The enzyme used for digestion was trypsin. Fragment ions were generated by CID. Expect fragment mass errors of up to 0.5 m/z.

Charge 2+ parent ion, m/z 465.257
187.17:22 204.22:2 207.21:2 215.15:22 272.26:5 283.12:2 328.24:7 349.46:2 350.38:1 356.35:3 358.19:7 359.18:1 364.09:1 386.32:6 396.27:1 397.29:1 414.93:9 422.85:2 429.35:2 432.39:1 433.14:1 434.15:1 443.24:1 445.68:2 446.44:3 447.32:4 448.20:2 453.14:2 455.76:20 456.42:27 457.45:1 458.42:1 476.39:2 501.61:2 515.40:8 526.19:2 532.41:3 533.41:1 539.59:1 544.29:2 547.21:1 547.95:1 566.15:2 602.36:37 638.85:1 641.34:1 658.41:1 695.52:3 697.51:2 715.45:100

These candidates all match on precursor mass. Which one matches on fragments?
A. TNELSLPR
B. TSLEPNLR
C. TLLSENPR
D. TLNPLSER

Chosen: C (TLLSENPR). b and y ions with a match: 5 for A, 1 for B, 11 for C and 5 for D.

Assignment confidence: 99%
Marked peaks: y2 (272.26) | y3 (386.32) | y4 (515.40) | y5 (602.36) | y6 (715.45) | y6^2+ (358.19) | y7^2+ (414.93) | b2 (215.15) | b3 (328.24) | a2 (187.17) | p-H2O^2+ (456.42)